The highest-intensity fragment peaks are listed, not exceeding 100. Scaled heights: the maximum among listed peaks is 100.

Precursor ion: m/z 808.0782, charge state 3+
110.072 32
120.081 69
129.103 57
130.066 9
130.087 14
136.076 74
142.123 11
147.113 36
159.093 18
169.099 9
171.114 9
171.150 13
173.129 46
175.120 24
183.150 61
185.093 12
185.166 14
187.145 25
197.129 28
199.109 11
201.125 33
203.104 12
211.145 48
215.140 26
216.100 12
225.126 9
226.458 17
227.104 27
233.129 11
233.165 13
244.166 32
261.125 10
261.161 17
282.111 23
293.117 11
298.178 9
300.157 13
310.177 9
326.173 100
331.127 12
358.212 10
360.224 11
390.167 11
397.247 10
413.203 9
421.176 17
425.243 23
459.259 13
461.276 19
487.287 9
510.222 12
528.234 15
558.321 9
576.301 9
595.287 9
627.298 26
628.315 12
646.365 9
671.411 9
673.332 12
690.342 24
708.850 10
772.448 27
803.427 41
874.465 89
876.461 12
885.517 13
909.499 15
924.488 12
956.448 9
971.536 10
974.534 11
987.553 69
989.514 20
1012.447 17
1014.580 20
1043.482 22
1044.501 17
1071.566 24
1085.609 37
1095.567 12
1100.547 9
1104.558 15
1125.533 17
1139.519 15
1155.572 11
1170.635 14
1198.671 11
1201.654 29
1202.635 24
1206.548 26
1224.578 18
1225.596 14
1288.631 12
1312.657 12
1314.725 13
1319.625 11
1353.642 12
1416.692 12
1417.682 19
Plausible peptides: {"LTTEMGEQVQIVGDDLLVTNPK + a sodium ion in place of a proton (+21.982 Da) (site open)": "about even"}
Observed mass: 2421.213 Da
Peaks accounted for:
| m/z | ion |
|---|---|
| 129.103 | y1-H2O |
| 130.087 | y1-NH3 |
| 147.113 | y1 |
| 187.145 | a2 |
| 197.129 | b2-H2O |
| 215.140 | b2 |
| 244.166 | y2 |
| 298.178 | b3-H2O |
| 358.212 | y3 |
| 459.259 | y4 |
| 558.321 | y5 |
| 671.411 | y6 |
| 989.514 | y18^2 |
| 1071.566 | y10 |
| 1104.558 | y20^2 |
| 1139.519 | b10 |
| 1170.635 | y11 |

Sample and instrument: Peptides were generated by digestion with trypsin. Peptide fragmentation: HCD.